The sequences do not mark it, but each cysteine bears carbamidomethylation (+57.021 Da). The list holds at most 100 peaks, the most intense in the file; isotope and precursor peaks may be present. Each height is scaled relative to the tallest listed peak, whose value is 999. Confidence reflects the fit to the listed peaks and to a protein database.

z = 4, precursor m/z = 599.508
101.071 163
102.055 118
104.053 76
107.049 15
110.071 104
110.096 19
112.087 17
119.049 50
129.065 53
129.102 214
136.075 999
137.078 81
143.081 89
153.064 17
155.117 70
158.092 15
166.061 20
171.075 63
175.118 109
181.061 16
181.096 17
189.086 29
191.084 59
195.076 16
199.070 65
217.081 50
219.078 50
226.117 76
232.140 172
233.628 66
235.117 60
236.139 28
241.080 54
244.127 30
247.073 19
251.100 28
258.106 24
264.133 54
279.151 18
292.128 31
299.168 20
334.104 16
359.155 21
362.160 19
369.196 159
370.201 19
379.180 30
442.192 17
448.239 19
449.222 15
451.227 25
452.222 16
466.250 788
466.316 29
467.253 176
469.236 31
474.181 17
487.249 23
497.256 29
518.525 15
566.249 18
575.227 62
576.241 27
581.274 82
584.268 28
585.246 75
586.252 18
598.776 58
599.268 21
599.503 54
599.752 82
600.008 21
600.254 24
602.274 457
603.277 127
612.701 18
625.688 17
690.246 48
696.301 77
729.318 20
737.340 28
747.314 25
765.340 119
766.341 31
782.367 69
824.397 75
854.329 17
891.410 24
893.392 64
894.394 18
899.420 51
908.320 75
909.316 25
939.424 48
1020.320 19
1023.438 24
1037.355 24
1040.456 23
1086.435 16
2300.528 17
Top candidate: [+26.0157]-KGSSTDYQESMDTDKDDPHGR
ID confidence: 85%
PTMs: an acetaldehyde adduct on the N-terminus
Calculated mass: 2394.0030 Da
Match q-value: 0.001
Protein match: Basic helix-loop-helix ARNT-like protein 1 (BMAL1, O00327)
Position in protein: 40-60
Protein's organism: Homo sapiens
Measured neutral mass: 2394.003 Da
Explained peaks: Imm-Y at 136.075, y_4 at 466.250, b_6 at 602.274, y_4 13C at 467.253, y_2 at 232.140, Imm-Q at 101.071, y_3 at 369.196, b_6 13C at 603.277, b_7 at 765.340, Imm-E at 102.055, y_1 at 175.118, Imm-H at 110.071, precursor^4 13C at 599.752, y_5 at 581.274, Imm-Y 13C at 137.078, y_6 at 696.301, Imm-M at 104.053, b_6-NH3 at 585.246, y_7 at 824.397, b_1 at 155.117, y_4^2 at 233.628, internal TD-H2O at 199.070, b_8 at 893.392, internal ST-H2O at 171.075, internal PH at 235.117, internal SM-CO at 191.084, internal YQ-CO at 264.133, precursor^4 at 599.503, internal TD at 217.081, internal SM at 219.078, y_8 at 939.424, b_5-H2O at 469.236, b_7 13C at 766.341, internal YQ at 292.128, b_5^2 at 244.127, internal ST at 189.086, b_6-H2O at 584.268, a_7 at 737.340, precursor^4 13C3 at 600.254, internal QE at 258.106, y_9-NH3 at 1023.438, b_5 at 487.249, precursor^4 13C2 at 600.008, internal DKD at 359.155, b_3 at 299.168, internal MD at 247.073, y_3 13C at 370.201, y_4-H2O at 448.239, b_8 13C at 894.394, b_6-NH3 13C at 586.252, internal DKDD at 474.181, Imm-R-NH3 at 112.087, internal SMD at 334.104, y_4-NH3 at 449.222, y_1-NH3 at 158.092

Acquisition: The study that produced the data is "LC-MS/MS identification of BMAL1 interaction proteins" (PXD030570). The biological source of the sample is Homo sapiens. The peptides come from proteins digested with trypsin. The instrument in this experiment was Q Exactive; ions were fragmented by HCD.